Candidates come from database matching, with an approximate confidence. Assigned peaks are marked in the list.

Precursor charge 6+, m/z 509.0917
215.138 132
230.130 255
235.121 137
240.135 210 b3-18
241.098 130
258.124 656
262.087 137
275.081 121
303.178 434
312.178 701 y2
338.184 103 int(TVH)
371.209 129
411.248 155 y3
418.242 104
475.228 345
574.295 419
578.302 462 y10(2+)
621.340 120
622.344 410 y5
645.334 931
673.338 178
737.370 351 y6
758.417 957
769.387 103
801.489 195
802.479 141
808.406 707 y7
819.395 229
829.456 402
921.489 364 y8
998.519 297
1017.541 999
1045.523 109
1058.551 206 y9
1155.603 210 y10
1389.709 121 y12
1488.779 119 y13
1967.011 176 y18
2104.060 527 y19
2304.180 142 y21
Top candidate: GSLTC(cam)NLTVHGVQGHVAYPHLADNPVHR (0.90)
Mods: carbamidomethylation on C5
Elemental formula: C132H205N43O39S
Mass error: -1.2 ppm
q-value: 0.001
From protein: Succinyl-diaminopimelate desuccinylase (dapE, A0A7H8UEN6)
Residues: 179-206
Precursor neutral mass: 3048.507 Da
Residues whose order the peaks leave open: G1-L7, T8-V9, G11-H15, A17-Y18, N24-P25, H27-R28

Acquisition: The sample comes from Enterobacter cloacae. Sample conditions: strain: ATCC 23355; material: cell lysate; extract: streptavidin enrichment of click-labelled proteins. Proteins were proteolysed with trypsin. The instrument was Q Exactive Plus. Peaks come from MaxQuant's processed lists, in which most multiply charged fragments are given as 1+.